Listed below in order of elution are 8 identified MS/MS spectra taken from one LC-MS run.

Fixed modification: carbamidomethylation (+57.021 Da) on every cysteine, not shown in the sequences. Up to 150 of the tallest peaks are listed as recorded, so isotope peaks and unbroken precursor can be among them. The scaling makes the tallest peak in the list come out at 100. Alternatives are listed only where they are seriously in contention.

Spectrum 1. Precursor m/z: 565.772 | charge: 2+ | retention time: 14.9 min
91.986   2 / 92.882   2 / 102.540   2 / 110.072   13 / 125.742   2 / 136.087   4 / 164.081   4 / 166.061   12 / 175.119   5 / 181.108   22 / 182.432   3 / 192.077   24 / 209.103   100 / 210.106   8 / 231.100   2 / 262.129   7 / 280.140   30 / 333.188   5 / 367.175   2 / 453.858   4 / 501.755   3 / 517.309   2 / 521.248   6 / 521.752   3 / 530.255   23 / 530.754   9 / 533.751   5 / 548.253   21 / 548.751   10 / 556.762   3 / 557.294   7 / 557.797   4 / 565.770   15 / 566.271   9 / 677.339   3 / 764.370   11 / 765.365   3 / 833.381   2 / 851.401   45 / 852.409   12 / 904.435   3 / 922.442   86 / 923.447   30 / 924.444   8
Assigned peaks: {"175.119": "y1", "333.188": "y3", "517.309": "y5", "677.339": "y6", "764.370": "y7", "851.401": "y8", "922.442": "y9", "530.255": "y10^2+", "209.103": "b2", "280.140": "b3", "367.175": "b4", "904.435": "y9-H2O", "521.248": "y10-H2O^2+", "262.129": "b3-H2O", "181.108": "a2", "556.762": "precursor-H2O^2+", "565.770": "precursor^2+", "110.072": "immonium H", "210.106": "b2 isotope", "521.752": "y10-H2O^2+ isotope", "530.754": "y10^2+ isotope", "566.271": "precursor^2+ isotope", "852.409": "y8 isotope", "923.447": "y9 isotope", "924.444": "y9 2nd isotope"}
Suggested sequence: AHASSCALGTR
How sure: 99%
Other candidates: none
Modifications: only the fixed ones
Bond coverage: 8 of 10

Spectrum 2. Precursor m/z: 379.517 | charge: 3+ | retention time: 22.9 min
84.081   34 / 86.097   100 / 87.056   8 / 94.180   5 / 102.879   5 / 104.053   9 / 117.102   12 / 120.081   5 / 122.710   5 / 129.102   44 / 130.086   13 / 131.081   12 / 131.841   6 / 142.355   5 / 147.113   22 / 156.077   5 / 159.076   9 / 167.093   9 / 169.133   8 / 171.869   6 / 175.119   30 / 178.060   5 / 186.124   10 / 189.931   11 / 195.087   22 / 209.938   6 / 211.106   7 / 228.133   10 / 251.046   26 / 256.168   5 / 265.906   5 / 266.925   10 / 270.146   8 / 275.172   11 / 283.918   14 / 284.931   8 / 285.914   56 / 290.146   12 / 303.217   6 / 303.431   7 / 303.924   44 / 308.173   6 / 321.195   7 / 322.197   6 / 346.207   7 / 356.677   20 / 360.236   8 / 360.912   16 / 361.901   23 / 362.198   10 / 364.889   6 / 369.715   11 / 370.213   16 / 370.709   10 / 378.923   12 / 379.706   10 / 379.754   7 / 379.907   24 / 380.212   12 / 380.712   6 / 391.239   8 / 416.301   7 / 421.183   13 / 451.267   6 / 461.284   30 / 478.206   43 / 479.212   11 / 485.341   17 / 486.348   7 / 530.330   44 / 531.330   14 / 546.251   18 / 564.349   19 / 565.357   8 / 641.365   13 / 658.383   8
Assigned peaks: {"175.119": "y1", "290.146": "y2", "421.183": "y3", "478.206": "y4", "186.124": "b2", "546.251": "b6", "270.146": "b3-NH3", "84.081": "immonium K-NH3", "86.097": "immonium L/I", "104.053": "immonium M", "479.212": "y4 isotope"}
Suggested sequence: GKTGSDLGMDR
How sure: 99%
Other candidates: none
Modifications: none
Bond coverage: 6 of 10
Probable co-eluting peptide: VQALAGAK (2+), giving y1 147.113, b2 228.133, y3 275.172, y4 346.207, y6 530.330, y7 658.383

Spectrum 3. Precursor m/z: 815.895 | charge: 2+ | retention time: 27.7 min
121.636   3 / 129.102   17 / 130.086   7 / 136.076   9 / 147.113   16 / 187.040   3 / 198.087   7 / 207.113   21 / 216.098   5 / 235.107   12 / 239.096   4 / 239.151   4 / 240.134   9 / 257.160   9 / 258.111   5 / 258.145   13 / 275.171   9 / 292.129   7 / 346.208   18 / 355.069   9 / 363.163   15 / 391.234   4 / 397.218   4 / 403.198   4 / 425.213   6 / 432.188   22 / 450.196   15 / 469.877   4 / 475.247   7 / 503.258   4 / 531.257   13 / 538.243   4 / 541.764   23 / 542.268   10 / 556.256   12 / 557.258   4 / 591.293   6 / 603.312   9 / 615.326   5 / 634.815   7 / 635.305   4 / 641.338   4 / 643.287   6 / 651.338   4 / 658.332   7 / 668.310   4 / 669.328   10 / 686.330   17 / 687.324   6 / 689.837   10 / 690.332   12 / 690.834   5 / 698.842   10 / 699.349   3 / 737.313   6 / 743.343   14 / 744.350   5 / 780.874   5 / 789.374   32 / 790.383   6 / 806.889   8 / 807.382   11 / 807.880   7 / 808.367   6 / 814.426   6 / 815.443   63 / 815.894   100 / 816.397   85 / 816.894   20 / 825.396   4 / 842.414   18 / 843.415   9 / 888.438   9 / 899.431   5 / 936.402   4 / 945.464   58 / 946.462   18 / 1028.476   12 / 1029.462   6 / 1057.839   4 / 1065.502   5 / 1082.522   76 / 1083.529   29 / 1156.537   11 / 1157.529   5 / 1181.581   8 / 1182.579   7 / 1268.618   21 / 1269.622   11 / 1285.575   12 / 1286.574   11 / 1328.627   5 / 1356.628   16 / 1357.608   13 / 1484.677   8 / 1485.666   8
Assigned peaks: {"147.113": "y1", "275.171": "y2", "346.208": "y3", "475.247": "y4", "603.312": "y5", "789.374": "y7", "888.438": "y8", "945.464": "y9", "1082.522": "y10", "541.764": "y10^2+", "1181.581": "y11", "591.293": "y11^2+", "1268.618": "y12", "634.815": "y12^2+", "698.842": "y13^2+", "235.107": "b2", "363.163": "b3", "450.196": "b4", "686.330": "b6", "743.343": "b7", "842.414": "b8", "899.431": "b9", "1028.476": "b10", "1156.537": "b11", "1285.575": "b12", "643.287": "b12^2+", "1356.628": "b13", "1484.677": "b14", "129.102": "y1-H2O", "130.086": "y1-NH3", "257.160": "y2-H2O", "258.145": "y2-NH3", "1065.502": "y10-NH3", "689.837": "y13-H2O^2+", "690.332": "y13-NH3^2+", "432.188": "b4-H2O", "531.257": "b5-H2O", "668.310": "b6-H2O", "825.396": "b8-NH3", "207.113": "a2", "658.332": "a6", "1328.627": "a13", "806.889": "precursor-H2O^2+", "807.382": "precursor-NH3^2+", "815.894": "precursor^2+", "198.087": "QS-H2O internal", "216.098": "QS internal", "292.129": "YQ internal", "136.076": "immonium Y", "542.268": "y10^2+ isotope", "690.834": "y13-NH3^2+ isotope", "699.349": "y13^2+ isotope", "744.350": "b7 isotope", "790.383": "y7 isotope", "807.880": "precursor-NH3^2+ isotope", "816.397": "precursor^2+ isotope", "816.894": "precursor^2+ 2nd isotope", "843.415": "b8 isotope", "946.462": "y9 isotope", "1083.529": "y10 isotope", "1182.579": "y11 isotope", "1269.622": "y12 isotope", "1286.574": "b12 isotope"}
Suggested sequence: AYQSVHGVGEQEAQK
How sure: 99%
Other candidates: none
Modifications: none
Bond coverage: 13 of 14

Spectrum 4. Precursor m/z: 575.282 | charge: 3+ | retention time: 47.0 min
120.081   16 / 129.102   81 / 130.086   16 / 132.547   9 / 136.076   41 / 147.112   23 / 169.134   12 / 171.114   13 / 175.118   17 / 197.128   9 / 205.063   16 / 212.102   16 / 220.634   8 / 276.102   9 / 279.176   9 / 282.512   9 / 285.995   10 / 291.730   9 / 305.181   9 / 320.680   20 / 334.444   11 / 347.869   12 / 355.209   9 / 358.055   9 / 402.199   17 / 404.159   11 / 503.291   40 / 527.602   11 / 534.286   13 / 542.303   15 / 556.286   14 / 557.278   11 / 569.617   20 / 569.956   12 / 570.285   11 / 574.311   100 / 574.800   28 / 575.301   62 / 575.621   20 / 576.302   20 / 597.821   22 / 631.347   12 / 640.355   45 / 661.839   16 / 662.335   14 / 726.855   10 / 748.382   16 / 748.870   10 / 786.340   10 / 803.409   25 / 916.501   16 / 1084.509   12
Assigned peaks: {"175.118": "y1", "503.291": "y5", "640.355": "y6", "320.680": "y6^2+", "803.409": "y7", "916.501": "y8", "661.839": "y11^2+", "402.199": "b4", "1084.509": "b9", "569.617": "precursor-NH3^3+", "136.076": "immonium Y", "569.956": "precursor-NH3^3+ isotope", "662.335": "y11^2+ isotope"}
Suggested sequence: SGKEYENLYHSAVAR
How sure: 90%
Other candidates: none
Modifications: none
Bond coverage: 6 of 14

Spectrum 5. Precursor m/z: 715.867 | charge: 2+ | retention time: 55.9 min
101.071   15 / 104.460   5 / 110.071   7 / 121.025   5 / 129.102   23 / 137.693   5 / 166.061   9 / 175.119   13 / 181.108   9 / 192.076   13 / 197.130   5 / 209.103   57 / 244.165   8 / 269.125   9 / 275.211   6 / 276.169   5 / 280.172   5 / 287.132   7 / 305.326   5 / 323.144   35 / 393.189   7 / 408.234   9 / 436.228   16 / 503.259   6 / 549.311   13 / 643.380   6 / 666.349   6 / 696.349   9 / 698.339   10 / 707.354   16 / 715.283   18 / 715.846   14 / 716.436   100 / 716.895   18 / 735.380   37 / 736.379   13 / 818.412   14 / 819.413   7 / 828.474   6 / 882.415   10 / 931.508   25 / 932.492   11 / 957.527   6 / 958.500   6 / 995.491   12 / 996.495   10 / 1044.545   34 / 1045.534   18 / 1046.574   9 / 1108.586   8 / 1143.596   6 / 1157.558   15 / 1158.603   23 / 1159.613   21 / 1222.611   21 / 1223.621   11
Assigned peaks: {"175.119": "y1", "735.380": "y6", "882.415": "y7", "995.491": "y8", "1108.586": "y9", "1222.611": "y10", "209.103": "b2", "323.144": "b3", "436.228": "b4", "549.311": "b5", "696.349": "b6", "818.412": "y7-CH4SO", "181.108": "a2", "408.234": "a4", "707.354": "precursor-NH3^2+", "101.071": "immonium Q", "110.071": "immonium H", "736.379": "y6 isotope", "819.413": "y7-CH4SO isotope", "996.495": "y8 isotope", "1223.621": "y10 isotope"}
Suggested sequence: AHNILM[Oxidation]PTFSQR
How sure: 99%
Other candidates: none
Modifications: oxidation on M6
Bond coverage: 6 of 11

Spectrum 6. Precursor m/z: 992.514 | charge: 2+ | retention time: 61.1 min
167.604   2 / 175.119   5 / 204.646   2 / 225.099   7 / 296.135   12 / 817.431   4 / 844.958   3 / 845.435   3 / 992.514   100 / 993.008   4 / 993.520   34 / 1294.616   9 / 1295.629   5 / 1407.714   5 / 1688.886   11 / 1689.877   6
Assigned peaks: {"1294.616": "y12", "1407.714": "y13", "1688.886": "y16", "225.099": "b2", "296.135": "b3", "992.514": "precursor^2+", "993.008": "precursor^2+ isotope", "1295.629": "y12 isotope", "1689.877": "y16 isotope"}
Suggested sequence: SHAPLAIGGFTDANEEKVK
How sure: 90%
Other candidates: none
Modifications: none
Bond coverage: 4 of 18

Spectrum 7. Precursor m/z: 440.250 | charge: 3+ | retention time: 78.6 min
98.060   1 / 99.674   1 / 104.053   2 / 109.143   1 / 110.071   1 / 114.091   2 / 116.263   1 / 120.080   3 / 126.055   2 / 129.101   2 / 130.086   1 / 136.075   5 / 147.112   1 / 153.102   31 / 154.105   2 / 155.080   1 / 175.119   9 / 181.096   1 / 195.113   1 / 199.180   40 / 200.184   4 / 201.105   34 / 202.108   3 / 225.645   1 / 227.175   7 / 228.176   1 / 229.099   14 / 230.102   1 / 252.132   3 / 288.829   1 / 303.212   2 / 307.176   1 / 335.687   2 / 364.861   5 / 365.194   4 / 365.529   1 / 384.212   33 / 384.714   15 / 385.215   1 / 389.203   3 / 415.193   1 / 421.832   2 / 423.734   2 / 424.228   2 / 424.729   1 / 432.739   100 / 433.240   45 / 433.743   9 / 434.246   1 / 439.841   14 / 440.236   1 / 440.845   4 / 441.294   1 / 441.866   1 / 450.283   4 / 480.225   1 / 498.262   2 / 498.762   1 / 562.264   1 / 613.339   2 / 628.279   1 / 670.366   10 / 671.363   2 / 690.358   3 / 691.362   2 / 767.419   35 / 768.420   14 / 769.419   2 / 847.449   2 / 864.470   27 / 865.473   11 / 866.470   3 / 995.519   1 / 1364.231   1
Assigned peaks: {"175.119": "y1", "303.212": "y2", "450.283": "y3", "225.645": "y3^2+", "613.339": "y4", "307.176": "y4^2+", "670.366": "y5", "335.687": "y5^2+", "767.419": "y6", "384.212": "y6^2+", "864.470": "y7", "432.739": "y7^2+", "995.519": "y8", "498.262": "y8^2+", "364.861": "y9^3+", "227.175": "b2", "847.449": "y7-NH3", "424.228": "y7-NH3^2+", "199.180": "a2", "155.080": "PG internal", "195.113": "PP internal", "201.105": "PM-CO internal", "229.099": "PM internal", "252.132": "PPG internal", "480.225": "PMPPG internal", "562.264": "PPGYF internal", "690.358": "PPGYFK internal", "104.053": "immonium M", "120.080": "immonium F", "136.075": "immonium Y", "200.184": "a2 isotope", "202.108": "PM-CO internal isotope", "228.176": "b2 isotope", "230.102": "PM internal isotope", "365.194": "y9^3+ isotope", "365.529": "y9^3+ 2nd isotope", "384.714": "y6^2+ isotope", "385.215": "y6^2+ 2nd isotope", "424.729": "y7-NH3^2+ isotope", "433.240": "y7^2+ isotope", "433.743": "y7^2+ 2nd isotope", "434.246": "y7^2+ 3rd isotope", "498.762": "y8^2+ isotope", "671.363": "y5 isotope", "691.362": "PPGYFK internal isotope", "768.420": "y6 isotope", "769.419": "y6 2nd isotope", "865.473": "y7 isotope", "866.470": "y7 2nd isotope"}
Suggested sequence: LIPMPPGYFKR
How sure: 99%
Other candidates: none
Modifications: none
Bond coverage: 9 of 10

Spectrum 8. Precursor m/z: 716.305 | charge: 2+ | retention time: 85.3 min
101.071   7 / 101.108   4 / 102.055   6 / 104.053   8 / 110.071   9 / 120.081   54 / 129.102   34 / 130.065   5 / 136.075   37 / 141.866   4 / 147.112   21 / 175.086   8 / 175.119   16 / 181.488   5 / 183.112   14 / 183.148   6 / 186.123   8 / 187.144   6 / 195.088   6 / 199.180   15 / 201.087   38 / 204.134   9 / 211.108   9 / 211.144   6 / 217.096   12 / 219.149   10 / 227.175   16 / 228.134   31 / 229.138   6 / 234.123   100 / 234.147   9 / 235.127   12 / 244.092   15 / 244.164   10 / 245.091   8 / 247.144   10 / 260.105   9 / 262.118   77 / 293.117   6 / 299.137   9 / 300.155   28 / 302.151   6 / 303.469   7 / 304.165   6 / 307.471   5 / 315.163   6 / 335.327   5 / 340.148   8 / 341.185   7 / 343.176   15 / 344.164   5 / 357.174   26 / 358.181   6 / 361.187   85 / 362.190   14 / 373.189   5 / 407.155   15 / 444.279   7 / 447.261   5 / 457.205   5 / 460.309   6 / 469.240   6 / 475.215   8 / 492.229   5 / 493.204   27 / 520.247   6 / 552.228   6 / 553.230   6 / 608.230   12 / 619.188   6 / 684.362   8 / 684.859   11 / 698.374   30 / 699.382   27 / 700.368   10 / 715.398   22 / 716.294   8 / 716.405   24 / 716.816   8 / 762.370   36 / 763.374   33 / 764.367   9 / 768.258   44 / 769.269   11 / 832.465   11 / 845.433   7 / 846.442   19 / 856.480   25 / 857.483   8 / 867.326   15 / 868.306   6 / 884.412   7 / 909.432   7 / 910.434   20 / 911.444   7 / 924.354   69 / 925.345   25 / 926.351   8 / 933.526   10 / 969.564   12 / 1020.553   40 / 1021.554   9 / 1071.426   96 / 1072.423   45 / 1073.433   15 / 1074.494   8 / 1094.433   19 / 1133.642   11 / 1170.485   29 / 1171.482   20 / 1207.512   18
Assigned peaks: {"147.112": "y1", "204.134": "y2", "493.204": "y4", "608.230": "y5", "768.258": "y6", "867.326": "y7", "924.354": "y8", "1071.426": "y9", "1170.485": "y10", "262.118": "b2", "361.187": "b3", "129.102": "y1-H2O", "186.123": "y2-H2O", "315.163": "y3-H2O", "245.091": "b2-NH3", "343.176": "b3-H2O", "344.164": "b3-NH3", "234.123": "a2", "219.149": "FV-CO internal", "247.144": "FV internal", "260.105": "VC internal", "304.165": "VFG internal", "101.108": "immonium K", "102.055": "immonium E", "120.081": "immonium F", "235.127": "a2 isotope", "362.190": "b3 isotope", "769.269": "y6 isotope", "1072.423": "y9 isotope", "1073.433": "y9 2nd isotope", "1171.482": "y10 isotope"}
Suggested sequence: NFVFGVCDCEGK
How sure: 99%
Other candidates: none
Modifications: only the fixed ones
Bond coverage: 9 of 11
Probable co-eluting peptide: LNEYFPIEEM[Oxidation]K (2+), giving b2 228.134, b3 357.174, y4 552.228, y6 762.370, y7 909.432

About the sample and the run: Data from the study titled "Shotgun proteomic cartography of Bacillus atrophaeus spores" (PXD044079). Taxon: Bacillus atrophaeus ATCC 9372. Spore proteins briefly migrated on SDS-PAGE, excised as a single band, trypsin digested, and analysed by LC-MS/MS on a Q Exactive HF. The proteins underwent trypsin digestion. Instrument for these spectra: Q Exactive HF.